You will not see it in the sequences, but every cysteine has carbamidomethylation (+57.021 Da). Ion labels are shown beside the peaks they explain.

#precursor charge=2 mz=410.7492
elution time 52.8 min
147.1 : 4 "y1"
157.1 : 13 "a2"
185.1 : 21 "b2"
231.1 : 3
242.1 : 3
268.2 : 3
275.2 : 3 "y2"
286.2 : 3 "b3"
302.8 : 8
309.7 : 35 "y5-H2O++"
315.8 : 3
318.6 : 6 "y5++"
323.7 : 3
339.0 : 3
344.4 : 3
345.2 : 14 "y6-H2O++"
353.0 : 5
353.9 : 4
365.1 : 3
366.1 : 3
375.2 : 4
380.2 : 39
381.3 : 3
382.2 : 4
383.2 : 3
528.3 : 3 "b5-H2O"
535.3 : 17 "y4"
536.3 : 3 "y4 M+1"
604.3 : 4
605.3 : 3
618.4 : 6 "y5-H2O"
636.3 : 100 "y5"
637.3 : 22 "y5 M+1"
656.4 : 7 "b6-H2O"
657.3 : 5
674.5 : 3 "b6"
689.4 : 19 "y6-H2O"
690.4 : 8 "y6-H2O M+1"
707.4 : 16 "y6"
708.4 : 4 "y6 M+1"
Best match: LATFLQK (99%)
Formula: C39H65N9O10; Calculated mass: 819.4854 Da; Error: -1.9 ppm; Share of listed intensity explained: 74%; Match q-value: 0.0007; Protein match: UvrABC system protein A (uvrA, Q601B4); Organism: Mesomycoplasma hyopneumoniae; Stretches of unproven order: F4-L5

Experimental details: Species listed for the study: Mesomycoplasma hyopneumoniae 232 and Mycoplasma feriruminatoris. Sample details: strain: 232; material: cells; medium: Hayflick medium without glucose with 0.5% sodium pyruvate; time: 48 h growth. Peptides were generated by digestion with trypsin. The instrument was LTQ Orbitrap Velos, and the fragmentation method was CID. Fragments were measured at unit resolution, so match them within 0.5 m/z.